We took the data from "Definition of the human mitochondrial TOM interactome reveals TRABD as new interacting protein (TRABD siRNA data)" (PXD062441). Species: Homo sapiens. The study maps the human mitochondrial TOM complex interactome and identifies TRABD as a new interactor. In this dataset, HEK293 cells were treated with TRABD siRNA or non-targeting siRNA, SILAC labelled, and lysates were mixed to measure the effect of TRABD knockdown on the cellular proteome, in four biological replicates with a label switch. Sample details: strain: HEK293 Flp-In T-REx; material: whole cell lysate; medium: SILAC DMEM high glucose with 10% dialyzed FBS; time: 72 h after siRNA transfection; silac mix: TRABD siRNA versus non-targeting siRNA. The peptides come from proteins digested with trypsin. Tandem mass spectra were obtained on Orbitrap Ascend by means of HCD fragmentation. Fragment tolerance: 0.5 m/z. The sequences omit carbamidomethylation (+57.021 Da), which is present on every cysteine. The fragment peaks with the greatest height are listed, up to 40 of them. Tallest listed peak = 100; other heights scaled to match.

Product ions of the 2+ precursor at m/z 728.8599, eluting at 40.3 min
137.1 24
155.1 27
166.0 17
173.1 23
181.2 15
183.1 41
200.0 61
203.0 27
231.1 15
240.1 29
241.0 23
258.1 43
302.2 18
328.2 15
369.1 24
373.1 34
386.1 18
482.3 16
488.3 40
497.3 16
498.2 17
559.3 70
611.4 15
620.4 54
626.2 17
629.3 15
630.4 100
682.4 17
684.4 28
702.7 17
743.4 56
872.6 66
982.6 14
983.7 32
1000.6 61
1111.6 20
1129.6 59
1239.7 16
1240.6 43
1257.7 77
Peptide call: AQQEQELAADAFK[Label:13C(6)15N(2)]
Conf.: 0.99
Share of listed intensity explained: 66%
Backbone bonds with an ion: 11 of 12
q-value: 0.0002
Species: Homo sapiens
Measured neutral mass: 1455.705 Da
Residues whose order the peaks leave open: A1-Q2
Peaks accounted for: 137.1 -> y1-H2O, 155.1 -> y1, 183.1 -> b2-NH3, 200.0 -> b2, 302.2 -> y2, 328.2 -> b3, 373.1 -> y3, 488.3 -> y4, 559.3 -> y5, 629.3 -> y11^2, 630.4 -> y6, 684.4 -> y12-H2O^2, 743.4 -> y7, 872.6 -> y8, 1000.6 -> y9, 1111.6 -> y10-H2O, 1129.6 -> y10, 1239.7 -> y11-H2O, 1240.6 -> y11-NH3, 1257.7 -> y11